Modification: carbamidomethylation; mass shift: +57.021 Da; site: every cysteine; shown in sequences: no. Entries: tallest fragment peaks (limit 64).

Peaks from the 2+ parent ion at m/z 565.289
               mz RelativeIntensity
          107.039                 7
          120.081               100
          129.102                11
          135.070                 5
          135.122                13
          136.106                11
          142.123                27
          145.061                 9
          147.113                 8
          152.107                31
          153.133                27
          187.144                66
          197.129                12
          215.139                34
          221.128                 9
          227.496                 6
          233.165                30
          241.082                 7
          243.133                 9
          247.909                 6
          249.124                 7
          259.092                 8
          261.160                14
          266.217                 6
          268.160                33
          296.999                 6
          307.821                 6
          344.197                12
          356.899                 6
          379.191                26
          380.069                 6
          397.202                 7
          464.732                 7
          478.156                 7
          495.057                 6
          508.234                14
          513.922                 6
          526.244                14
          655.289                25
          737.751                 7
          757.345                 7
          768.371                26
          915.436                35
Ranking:
1. LTFLEEEDK(+6) [0.99]
Modified residues: a heavy SILAC label on K9 | Monoisotopic mass: 1128.5646 Da | Cleavages seen: 7 of 8 | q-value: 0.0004 | Observed mass: 1128.563 Da
Interpreted peaks:
- imm F, 120.081
- y1-H2O, 135.122
- y1-NH3, 136.106
- y1, 153.133
- a2, 187.144
- b2-H2O, 197.129
- b2, 215.139
- internal TF-CO, 221.128
- internal FL-CO, 233.165
- internal EE-H2O, 241.082
- internal LE, 243.133
- internal TF, 249.124
- internal EE, 259.092
- internal FL, 261.160
- y2, 268.160
- b3-H2O, 344.197
- y3-H2O, 379.191
- y3, 397.202
- y4-H2O, 508.234
- y4, 526.244
- y5, 655.289
- y6, 768.371
- y7, 915.436

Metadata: The analysed material came from Mus musculus. Experimental condition: treatment: germ-free. Proteins were subjected to digestion with trypsin. Fragmentation by HCD.